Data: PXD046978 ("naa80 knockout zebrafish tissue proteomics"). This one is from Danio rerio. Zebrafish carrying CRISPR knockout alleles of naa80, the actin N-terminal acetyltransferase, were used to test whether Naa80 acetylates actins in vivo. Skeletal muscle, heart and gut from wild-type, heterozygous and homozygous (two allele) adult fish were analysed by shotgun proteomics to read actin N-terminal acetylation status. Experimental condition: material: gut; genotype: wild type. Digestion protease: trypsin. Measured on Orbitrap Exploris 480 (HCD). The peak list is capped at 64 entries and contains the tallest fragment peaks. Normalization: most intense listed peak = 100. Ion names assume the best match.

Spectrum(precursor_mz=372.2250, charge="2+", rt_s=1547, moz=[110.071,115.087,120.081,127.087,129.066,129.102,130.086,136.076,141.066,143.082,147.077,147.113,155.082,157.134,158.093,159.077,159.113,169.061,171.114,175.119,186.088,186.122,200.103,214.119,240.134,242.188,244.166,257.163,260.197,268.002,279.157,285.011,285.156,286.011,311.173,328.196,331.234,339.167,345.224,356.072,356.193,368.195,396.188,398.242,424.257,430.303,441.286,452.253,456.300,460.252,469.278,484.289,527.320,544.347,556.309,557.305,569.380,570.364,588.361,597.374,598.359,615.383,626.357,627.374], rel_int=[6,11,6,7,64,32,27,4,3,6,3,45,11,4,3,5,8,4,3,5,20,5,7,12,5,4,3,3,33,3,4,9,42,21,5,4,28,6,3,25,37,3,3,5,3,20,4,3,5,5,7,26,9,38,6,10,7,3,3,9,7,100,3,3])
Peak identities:
147.113,y1
260.197,y2
331.234,y3
430.303,y4
544.347,y5
615.383,y6
129.066,b2
200.103,b3
129.102,y1-H2O
130.086,y1-NH3
242.188,y2-H2O
527.320,y5-NH3
598.359,y6-NH3
396.188,b5-NH3
115.087,internal AA-CO
143.082,internal AA
158.093,internal AN-CO
171.114,internal VA
186.088,internal AN
186.122,internal NV-CO
214.119,internal NV
285.156,internal ANV
356.193,internal AANV
398.242,internal NVAI
Ranking: {"GAANVAIK": "99%"}
Modifications: none
Theoretical neutral mass: 742.4337 Da
Precursor mass error: +2.3 ppm
Order taken from the database: G1-A2